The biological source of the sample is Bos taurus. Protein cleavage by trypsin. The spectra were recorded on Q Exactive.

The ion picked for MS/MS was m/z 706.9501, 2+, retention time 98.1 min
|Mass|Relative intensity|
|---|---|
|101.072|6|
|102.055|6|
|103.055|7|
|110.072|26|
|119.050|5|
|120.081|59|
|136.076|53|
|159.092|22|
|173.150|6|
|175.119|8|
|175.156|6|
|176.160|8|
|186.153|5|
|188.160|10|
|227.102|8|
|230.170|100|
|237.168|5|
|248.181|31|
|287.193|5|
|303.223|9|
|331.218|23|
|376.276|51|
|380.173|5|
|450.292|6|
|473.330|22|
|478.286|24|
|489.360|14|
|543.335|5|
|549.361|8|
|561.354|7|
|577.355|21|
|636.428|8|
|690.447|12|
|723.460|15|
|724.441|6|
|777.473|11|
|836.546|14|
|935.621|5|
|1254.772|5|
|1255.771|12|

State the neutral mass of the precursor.
Computed: 1411.886 Da. Method: (m/z − 1.00728) × 2.

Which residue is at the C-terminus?
K = lysine.

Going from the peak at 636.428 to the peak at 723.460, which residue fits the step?
The two peaks differ by 87.032; this matches serine (S), residue mass 87.032.

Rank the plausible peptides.
[+229.1629]-TFVLSFIK[+229.1629] (high)

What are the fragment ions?
- tag ion, 230.170
- Imm-F, 120.081
- y1, 376.276
- b2, 478.286
- b1, 331.218
- b3, 577.355
- y4, 723.460
- y2, 489.360
- y5, 836.546
- b5, 777.473
- a1, 303.223
- y3, 636.428
- a3, 549.361
- a2, 450.292
- y6, 935.621